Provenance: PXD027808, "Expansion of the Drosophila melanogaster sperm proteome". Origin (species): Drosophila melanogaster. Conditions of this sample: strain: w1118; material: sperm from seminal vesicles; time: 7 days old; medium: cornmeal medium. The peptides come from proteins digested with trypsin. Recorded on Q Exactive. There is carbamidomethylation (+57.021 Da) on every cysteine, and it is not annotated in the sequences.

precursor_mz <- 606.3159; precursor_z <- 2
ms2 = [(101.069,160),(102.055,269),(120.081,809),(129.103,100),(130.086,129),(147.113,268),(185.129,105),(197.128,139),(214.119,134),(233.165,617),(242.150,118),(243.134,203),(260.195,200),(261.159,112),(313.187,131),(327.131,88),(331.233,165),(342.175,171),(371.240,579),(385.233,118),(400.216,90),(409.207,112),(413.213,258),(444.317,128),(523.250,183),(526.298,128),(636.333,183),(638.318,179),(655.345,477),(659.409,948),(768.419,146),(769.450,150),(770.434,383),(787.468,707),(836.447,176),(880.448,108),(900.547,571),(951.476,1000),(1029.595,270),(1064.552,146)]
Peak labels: [(147.11, "y1 +K"), (409.21, "y3 +FD"), (523.25, "y4 +N"), (636.33, "y5 +L"), (836.45, "y7 +SL"), (951.48, "y8 +D"), (1064.55, "y9 +L"), (261.16, "b2 +FL"), (129.10, "y1-H2O"), (130.09, "y1-NH3"), (233.17, "a2"), (120.08, "Imm-F")]
Leading candidate: FLDSLLNFDK
P(correct): 99%
Monoisotopic mass: 1210.6234 Da | Bonds covered: 7 of 9 | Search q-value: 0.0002 | Observed mass: 1210.617 Da | Stretches of unproven order: S4-L5, F8-D9